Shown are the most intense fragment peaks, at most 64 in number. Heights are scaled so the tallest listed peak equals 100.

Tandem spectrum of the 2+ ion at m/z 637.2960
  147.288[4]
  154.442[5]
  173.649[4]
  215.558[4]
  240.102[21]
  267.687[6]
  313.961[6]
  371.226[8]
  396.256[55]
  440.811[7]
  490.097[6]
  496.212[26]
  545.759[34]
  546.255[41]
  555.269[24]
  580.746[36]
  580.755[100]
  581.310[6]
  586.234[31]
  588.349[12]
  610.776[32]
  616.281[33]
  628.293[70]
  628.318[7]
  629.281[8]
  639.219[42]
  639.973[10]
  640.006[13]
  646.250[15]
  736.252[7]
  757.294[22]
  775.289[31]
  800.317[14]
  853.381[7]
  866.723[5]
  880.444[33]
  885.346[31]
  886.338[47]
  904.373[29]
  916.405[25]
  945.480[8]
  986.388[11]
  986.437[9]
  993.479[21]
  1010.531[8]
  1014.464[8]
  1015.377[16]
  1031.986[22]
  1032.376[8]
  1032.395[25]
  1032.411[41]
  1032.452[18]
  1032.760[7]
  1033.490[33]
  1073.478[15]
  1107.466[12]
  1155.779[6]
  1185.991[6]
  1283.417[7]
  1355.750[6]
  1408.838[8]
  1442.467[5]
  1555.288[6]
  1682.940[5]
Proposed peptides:
1. IKEQEDY[Phospho]IR 99%
Mods: phosphorylation on Y7
Formula: C52H85N14O21P
Explained intensity: 32%
Backbone bonds with an ion: 6 of 8
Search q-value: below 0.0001
Observed mass: 1272.577 Da
Order taken from the database: D6-Y7, I8-R9
Fragment ions: b3 371.226; y8 2+ 580.755; precursor-H2O 2+ 628.293; b5 628.318; y4 646.250; y5-H2O 757.294; y5 775.289; y6-H2O 885.346; y6-NH3 886.338; b7 986.388; y7-NH3 1015.377; y7 1032.411

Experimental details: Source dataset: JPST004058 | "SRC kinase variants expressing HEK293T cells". The sample was prepared from Homo sapiens. Conditions of this sample: strain: HEK293T; material: cell lysate; extract: TiO2 phosphopeptide enrichment. Proteolysis: trypsin.